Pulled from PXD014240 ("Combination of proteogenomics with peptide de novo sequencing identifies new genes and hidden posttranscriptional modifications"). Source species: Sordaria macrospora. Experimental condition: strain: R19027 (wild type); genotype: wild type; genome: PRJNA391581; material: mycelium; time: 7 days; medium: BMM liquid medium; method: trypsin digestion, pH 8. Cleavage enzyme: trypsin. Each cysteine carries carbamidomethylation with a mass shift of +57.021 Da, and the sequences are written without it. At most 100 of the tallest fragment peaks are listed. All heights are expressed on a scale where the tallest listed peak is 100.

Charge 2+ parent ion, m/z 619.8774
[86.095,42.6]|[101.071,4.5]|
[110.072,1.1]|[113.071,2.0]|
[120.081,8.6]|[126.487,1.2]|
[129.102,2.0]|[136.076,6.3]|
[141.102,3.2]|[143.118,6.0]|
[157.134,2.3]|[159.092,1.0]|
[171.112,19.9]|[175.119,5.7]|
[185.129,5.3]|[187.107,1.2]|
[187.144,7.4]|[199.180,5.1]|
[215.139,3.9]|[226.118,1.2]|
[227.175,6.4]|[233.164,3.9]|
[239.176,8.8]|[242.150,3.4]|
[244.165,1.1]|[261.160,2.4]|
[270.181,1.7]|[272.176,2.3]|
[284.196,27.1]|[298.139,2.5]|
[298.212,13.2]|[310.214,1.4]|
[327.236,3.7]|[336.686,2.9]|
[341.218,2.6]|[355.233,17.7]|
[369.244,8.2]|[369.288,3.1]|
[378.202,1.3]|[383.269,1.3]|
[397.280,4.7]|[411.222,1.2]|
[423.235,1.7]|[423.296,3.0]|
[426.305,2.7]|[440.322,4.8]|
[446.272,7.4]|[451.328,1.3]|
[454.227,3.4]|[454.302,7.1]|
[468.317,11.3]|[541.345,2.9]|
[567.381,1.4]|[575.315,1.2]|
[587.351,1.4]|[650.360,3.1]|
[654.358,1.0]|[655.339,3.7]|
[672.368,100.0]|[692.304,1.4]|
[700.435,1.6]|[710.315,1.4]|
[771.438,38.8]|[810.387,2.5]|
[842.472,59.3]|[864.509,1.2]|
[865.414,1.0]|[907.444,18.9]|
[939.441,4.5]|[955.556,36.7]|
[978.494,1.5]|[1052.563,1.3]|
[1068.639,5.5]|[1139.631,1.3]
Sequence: VAILAVPEALSR (prob. 99%)
Explained intensity: 72%
Source protein: Zeta toxin domain-containing protein (SMACR_02239, A0A8S8ZI39)
Position in protein: 213-224
Protein's organism: Sordaria macrospora
Precursor neutral mass: 1237.740 Da
What each peak is:
imm L/I: 86.095
a2: 143.118
internal AI-CO: 157.134
b2: 171.112
y1: 175.119
internal AI: 185.129
internal IL-CO: 199.180
internal IL: 227.175
b3: 284.196
internal PEA: 298.139
internal AIL: 298.212
y6^2: 336.686
a4: 369.288
b4: 397.280
internal PEAL: 411.222
a5: 440.322
y4: 446.272
b5: 468.317
b6: 567.381
y5: 575.315
y6-H2O: 654.358
y6-NH3: 655.339
y6: 672.368
y7: 771.438
y8: 842.472
b9: 864.509
y9: 955.556
y10: 1068.639
Likely interfering peptide: TLYMSGGIQPCNITFR/3 at m/z 619.97, with b2 215.139, b3 378.202, y3 423.235, y5 650.360, b7 710.315, y6 810.387, y7 907.444